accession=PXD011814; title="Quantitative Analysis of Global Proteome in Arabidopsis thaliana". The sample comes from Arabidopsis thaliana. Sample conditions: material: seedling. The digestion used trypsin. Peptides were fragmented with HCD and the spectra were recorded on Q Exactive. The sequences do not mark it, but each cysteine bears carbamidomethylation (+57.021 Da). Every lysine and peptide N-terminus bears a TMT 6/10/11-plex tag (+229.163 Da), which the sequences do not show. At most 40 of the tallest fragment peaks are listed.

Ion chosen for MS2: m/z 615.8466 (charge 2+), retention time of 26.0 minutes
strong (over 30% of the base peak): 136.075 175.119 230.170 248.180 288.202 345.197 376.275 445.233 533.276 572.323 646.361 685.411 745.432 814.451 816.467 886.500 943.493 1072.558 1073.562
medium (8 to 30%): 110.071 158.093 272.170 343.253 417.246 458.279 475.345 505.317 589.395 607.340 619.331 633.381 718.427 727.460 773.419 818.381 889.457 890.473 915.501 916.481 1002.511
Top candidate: DINLEELR
Confidence in the match: near certain, 99%
PTMs: only the fixed ones
Monoisotopic mass: 1229.6819 Da
Explained intensity: 48%
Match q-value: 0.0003
Measured neutral mass: 1229.679 Da
Fragment ions: 158.093 y(1)-NH3, 175.119 y(1), 230.170 cleaved tag, 288.202 y(2), 345.197 b(1), 417.246 y(3), 458.279 b(2), 572.323 b(3), 607.340 parent-NH3(2+), 685.411 b(4), 773.419 y(6), 814.451 b(5), 886.500 y(7), 915.501 a(6), 943.493 b(6)